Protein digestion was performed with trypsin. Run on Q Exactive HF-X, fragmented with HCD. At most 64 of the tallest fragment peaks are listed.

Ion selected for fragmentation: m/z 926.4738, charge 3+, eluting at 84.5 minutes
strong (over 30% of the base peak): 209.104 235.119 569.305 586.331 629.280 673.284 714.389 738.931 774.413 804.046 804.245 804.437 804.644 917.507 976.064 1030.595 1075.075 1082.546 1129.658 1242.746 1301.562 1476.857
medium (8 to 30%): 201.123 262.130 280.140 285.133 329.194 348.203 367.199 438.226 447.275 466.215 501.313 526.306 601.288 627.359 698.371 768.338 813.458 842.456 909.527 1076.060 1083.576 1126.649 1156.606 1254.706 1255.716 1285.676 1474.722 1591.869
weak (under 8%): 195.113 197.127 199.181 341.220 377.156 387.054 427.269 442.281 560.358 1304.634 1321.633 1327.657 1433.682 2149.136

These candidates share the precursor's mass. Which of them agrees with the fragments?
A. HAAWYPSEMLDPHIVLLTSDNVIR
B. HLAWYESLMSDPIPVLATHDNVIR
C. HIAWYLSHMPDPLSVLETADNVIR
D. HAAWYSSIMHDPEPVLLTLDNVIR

HAAWYPSEMLDPHIVLLTSDNVIR, listed as A.

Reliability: almost certain, 99%
Ions assigned:
209.104,b2
235.119,internal-PH
262.130,b3-18
280.140,b3
348.203,internal-PHI
438.226,a4
447.275,internal-PHIV
466.215,b4
501.313,y4
560.358,internal-PHIVL
601.288,a5
629.280,b5
673.284,internal-PSEMLD
738.931,y13^2
768.338,b13^2
804.437,y7
917.507,y8
1030.595,y9
1075.075,y19^2
1129.658,y10
1156.606,y20^2
1242.746,y11
1301.562,b11
1476.857,y13
1591.869,y14
2149.136,y19